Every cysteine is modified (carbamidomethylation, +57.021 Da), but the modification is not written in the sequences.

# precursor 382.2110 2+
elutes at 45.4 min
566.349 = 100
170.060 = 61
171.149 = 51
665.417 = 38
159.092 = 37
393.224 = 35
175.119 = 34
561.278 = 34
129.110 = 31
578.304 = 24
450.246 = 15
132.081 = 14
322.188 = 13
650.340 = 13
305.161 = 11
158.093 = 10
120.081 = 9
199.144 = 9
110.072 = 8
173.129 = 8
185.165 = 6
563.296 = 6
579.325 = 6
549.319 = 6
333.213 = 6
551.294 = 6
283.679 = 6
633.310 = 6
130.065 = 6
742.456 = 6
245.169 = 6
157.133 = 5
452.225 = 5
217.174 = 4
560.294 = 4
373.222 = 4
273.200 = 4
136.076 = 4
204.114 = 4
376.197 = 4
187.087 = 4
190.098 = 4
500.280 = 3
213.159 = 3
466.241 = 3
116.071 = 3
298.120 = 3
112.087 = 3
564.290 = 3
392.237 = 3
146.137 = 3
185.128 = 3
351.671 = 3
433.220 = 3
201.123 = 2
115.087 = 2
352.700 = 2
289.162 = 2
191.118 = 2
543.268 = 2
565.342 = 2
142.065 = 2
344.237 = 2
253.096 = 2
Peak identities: no assignments
Shortlist: no reliable match

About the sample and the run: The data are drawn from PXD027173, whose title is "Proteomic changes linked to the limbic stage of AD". Source species: Homo sapiens. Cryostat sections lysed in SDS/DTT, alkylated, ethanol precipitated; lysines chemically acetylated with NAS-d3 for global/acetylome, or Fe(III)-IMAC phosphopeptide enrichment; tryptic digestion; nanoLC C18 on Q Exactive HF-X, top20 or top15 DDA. Sample conditions: material: brain tissue, entorhinal cortex; clinical group: Alzheimer's disease (Braak stage III-IV); extract: NAS-d3 chemical acetylation, unenriched peptides (global proteome and acetylome). Proteins were proteolysed with trypsin. The experiment used HCD for fragmentation.